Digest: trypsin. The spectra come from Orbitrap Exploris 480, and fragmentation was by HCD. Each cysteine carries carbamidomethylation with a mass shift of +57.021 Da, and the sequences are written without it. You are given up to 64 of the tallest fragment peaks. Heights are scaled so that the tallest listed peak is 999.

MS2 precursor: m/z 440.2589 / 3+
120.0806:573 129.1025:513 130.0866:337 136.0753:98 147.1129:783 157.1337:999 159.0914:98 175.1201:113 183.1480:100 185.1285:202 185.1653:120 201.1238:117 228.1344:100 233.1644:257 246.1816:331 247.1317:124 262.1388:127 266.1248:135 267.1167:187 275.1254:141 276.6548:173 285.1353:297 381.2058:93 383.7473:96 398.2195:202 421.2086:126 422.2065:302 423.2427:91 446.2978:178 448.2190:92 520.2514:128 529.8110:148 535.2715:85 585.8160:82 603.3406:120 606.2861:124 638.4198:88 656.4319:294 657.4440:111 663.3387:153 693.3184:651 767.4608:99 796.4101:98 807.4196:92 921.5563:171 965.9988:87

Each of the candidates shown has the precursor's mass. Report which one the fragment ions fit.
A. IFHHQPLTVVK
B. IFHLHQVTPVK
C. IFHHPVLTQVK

Candidate A: IFHHQPLTVVK. Matched b and y ions per candidate: 10 for A, 6 for B and 7 for C.

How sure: 99%
Annotated peaks:
147.11,y1
120.08,immonium F
129.10,y1-H2O
130.09,y1-NH3
246.18,y2
285.14,int(FH)
656.43,y6
233.16,a2
398.22,b3
446.30,y4
921.56,y8
663.34,b5
529.81,y9++
275.13,int(HH)
266.12,int(HQ)
247.13,int(HH-CO)
603.34,y10++
201.12,int(TV)
767.46,y7-NH3
383.75,y7-H2O++
638.42,y6-H2O
535.27,b4